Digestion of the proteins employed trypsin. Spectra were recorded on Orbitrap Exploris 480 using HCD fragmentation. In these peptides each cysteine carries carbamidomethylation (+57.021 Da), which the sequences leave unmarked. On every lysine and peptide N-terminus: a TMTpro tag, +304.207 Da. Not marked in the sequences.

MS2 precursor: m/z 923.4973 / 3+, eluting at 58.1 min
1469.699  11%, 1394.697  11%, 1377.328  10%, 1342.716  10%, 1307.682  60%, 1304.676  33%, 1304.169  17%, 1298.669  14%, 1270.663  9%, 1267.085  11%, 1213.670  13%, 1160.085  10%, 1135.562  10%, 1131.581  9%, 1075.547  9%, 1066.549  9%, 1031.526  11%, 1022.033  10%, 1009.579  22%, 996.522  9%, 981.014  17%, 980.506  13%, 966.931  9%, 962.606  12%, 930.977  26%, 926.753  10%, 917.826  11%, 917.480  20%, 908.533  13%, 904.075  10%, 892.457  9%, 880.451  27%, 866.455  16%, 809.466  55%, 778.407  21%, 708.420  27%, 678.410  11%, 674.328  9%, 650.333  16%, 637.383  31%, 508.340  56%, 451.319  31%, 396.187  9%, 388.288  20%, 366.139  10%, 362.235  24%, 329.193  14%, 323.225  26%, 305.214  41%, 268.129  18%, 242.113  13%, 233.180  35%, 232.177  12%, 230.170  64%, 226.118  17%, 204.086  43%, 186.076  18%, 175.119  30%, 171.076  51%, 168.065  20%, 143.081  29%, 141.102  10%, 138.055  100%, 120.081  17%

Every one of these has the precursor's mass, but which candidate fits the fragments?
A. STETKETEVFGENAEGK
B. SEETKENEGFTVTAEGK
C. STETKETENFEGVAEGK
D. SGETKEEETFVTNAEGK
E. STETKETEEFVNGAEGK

Result: B, SEETKENEGFTVTAEGK.

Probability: 0.99
Peak labels:
- imm F, 120.081
- intact tag, 305.214
- y1+, 451.319
- y2+, 508.340
- y3+, 637.383
- b3+, 650.333
- y4+, 708.420
- b8++, 778.407
- y5+, 809.466
- b10++, 880.451
- y6+, 908.533
- p-NH3+++, 917.826
- b11++, 930.977
- b12++, 980.506
- b12++ iso1, 981.014
- y7+, 1009.579
- b13-H2O++, 1022.033
- b14++, 1066.549
- y9+, 1213.670
- y10+, 1342.716